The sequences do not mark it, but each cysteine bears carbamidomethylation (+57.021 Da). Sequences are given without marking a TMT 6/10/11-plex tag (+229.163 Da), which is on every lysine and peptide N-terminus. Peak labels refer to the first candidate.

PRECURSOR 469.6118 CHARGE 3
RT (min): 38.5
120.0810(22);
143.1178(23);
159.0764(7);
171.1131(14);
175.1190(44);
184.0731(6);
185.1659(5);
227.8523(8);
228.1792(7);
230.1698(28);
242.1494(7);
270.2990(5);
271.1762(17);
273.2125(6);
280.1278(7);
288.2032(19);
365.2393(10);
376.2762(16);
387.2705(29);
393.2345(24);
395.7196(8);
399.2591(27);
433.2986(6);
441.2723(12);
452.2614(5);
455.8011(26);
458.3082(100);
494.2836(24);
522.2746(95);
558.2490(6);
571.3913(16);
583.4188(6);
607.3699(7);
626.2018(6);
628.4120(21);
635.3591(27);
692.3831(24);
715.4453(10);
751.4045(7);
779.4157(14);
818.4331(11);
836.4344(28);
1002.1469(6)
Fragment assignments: y1 175.1190, y2 288.2032, y3 387.2705, y4 458.3082, y5 571.3913, y6 628.4120, y7 715.4453, b1 393.2345, b2 522.2746, b3 635.3591, b4 692.3831, b5 779.4157, b6 836.4344, y2-NH3 271.1762, a1 365.2393, a2 494.2836, a3 607.3699, LG-CO internal 143.1178, LG internal 171.1131, GLA internal 242.1494, whole tag 230.1698
First choice: YELGSGLAVLR
How sure: confident, 99%
Mods: only the fixed ones
Formula: C61[13C]4H108N15[15N]O18
Monoisotopic mass: 1405.8132 Da
Mass error: +0.3 ppm
Bond coverage: 10 of 10
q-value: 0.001
From protein: Basement membrane-specific heparan sulfate proteoglycan core protein (HSPG2, P98160)
Protein positions: 3993-4003
Organism: Homo sapiens
Precursor neutral mass: 1405.814 Da

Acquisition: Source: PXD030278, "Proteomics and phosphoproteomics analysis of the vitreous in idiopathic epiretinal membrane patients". Species of origin: Homo sapiens. Sample conditions: material: vitreous humor. The digestion used trypsin. The fragmentation method was HCD, and the measurements were made on Orbitrap Exploris 480.